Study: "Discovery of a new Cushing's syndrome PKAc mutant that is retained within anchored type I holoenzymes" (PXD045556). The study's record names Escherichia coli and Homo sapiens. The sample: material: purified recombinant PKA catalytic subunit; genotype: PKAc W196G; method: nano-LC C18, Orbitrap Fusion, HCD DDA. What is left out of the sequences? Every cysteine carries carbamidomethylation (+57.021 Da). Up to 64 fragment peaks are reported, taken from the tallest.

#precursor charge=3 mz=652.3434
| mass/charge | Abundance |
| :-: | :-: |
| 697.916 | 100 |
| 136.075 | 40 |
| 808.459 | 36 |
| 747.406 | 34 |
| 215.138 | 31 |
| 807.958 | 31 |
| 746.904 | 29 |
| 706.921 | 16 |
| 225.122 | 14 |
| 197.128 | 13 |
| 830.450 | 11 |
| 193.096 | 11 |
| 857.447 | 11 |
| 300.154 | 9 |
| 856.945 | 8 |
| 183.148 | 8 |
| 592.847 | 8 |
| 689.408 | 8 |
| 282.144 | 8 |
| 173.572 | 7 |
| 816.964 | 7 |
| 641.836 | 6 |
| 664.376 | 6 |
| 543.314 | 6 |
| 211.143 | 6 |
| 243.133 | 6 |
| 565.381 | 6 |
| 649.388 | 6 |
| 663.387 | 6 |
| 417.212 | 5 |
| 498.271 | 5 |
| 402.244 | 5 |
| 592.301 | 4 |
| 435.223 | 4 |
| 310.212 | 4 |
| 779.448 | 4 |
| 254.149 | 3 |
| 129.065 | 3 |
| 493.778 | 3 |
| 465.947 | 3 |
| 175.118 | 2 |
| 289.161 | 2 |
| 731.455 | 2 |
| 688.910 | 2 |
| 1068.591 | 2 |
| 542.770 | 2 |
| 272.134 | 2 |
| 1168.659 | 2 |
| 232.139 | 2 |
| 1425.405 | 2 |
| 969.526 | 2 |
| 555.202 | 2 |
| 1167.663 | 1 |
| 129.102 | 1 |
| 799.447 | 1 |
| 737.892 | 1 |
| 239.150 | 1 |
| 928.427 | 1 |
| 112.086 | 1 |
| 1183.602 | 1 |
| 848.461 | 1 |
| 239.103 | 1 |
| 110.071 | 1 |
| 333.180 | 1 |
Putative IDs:
1. EIGYPLVVRPS(ph)YVLGGR (very strong)
Mods: phosphorylation on S11
Molecular formula: C87H140N23O26P
Monoisotopic mass: 1954.0077 Da
Error: +0.3 ppm
Matched intensity: 80%
Measured neutral mass: 1954.008 Da
Order taken from the database: E1-I2, P5-L6, P10-S11, Y12-V13
Matched peaks: imm. R-NH3 = 112.086, imm. Y = 136.075, y1 = 175.118, internal PL-CO = 183.148, internal PL = 211.143, a2 = 215.138, b2-H2O = 225.122, y2 = 232.139, b2 = 243.133, y3-NH3 = 272.134, b3-H2O = 282.144, y3 = 289.161, b3 = 300.154, internal PLV = 310.212, y4 = 402.244, y9-H3PO4++ = 493.778, y9++ = 542.770, y10-H3PO4++ = 543.314, internal PLVVR = 565.381, y10++ = 592.301, y11-H3PO4++ = 592.847, y11++ = 641.836, y12-H3PO4++ = 649.388, y6 = 664.376, y13-H3PO4++ = 697.916, y13-H2O++ = 737.892, y13++ = 746.904, y13++ isotope = 747.406, y14-H3PO4++ = 779.448, y15-H3PO4++ = 807.958, y15-H3PO4++ isotope = 808.459, y8-H3PO4 = 830.450, y15++ = 856.945, y15++ isotope = 857.447, y8 = 928.427, y10 = 1183.602